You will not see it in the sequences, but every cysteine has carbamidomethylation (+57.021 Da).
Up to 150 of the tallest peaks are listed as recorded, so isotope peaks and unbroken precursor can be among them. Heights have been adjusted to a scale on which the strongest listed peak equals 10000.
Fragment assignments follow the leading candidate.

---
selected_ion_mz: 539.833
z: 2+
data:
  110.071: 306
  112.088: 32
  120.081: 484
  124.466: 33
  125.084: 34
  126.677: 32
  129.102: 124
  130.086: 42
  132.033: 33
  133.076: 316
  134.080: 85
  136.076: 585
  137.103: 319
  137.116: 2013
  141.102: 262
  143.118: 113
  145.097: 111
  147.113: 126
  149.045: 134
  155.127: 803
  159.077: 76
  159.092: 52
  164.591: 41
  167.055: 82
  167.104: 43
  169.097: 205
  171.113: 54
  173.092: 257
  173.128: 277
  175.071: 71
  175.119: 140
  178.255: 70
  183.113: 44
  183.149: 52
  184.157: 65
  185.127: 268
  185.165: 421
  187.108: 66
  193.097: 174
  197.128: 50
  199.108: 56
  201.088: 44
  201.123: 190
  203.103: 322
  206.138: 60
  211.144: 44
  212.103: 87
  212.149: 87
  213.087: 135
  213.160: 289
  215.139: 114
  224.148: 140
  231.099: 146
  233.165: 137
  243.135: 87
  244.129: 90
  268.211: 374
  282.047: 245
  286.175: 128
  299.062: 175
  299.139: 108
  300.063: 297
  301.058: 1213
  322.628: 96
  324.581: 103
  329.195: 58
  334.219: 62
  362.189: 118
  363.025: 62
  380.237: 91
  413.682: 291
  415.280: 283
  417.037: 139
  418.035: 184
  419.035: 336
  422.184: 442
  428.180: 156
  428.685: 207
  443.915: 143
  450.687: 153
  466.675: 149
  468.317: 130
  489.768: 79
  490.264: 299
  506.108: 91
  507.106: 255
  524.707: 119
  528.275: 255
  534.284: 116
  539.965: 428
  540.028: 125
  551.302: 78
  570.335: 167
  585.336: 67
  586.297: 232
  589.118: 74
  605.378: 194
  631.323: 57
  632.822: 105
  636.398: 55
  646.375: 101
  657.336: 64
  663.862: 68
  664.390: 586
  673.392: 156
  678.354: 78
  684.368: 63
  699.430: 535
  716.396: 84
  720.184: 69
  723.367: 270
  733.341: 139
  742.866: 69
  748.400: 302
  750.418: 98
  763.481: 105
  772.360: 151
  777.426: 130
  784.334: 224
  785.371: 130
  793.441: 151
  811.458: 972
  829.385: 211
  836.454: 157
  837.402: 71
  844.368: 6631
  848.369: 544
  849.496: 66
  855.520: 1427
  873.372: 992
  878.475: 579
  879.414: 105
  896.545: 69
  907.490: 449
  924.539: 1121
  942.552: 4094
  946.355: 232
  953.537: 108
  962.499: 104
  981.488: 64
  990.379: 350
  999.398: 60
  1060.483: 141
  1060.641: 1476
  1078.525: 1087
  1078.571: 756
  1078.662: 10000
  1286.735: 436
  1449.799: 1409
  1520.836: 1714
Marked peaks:
120.081,imm F
137.116,y1-H2O
155.127,y1
206.138,b2-H2O
224.148,b2
244.129,internal SGV
268.211,y2
380.237,b4
415.280,y3
551.302,b6
636.398,a7
646.375,b7-H2O
664.390,b7
699.430,y6
793.441,b8-H2O
811.458,b8
855.520,y8
896.545,a9
924.539,b9
942.552,y9
1078.662,precursor
Interpretation: K[Label:13C(6)15N(2)]SGVGNIFIK[Label:13C(6)15N(2)], secure
Mods: a heavy SILAC label on K1 and a heavy SILAC label on K10
Theoretical neutral mass: 1077.6517 Da
Order not shown by the fragments: G3-V4, G5-N6

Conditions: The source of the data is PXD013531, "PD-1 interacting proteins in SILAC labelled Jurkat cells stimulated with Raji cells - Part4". The origin of the sample is Homo sapiens. The study identifies proteins that interact with PD-1 in Jurkat T cells expressing Twin-Strep-tagged PD-1 after contact with SILAC heavy-labelled Raji B cells, expressing or lacking PD-L1, that present the superantigen SEE. Cells were analysed before stimulation and after 2 min of stimulation, in three independent replicates. Experimental condition: strain: Jurkat T cells with heavy-labelled Raji B cells; material: PD-1-OST affinity-purified complexes from cell lysate; extract: Strep-Tactin affinity purification. Digestion protease: trypsin. MS instrument: Orbitrap Fusion Lumos. The software merged each recognised isotope cluster into one peak at charge 1.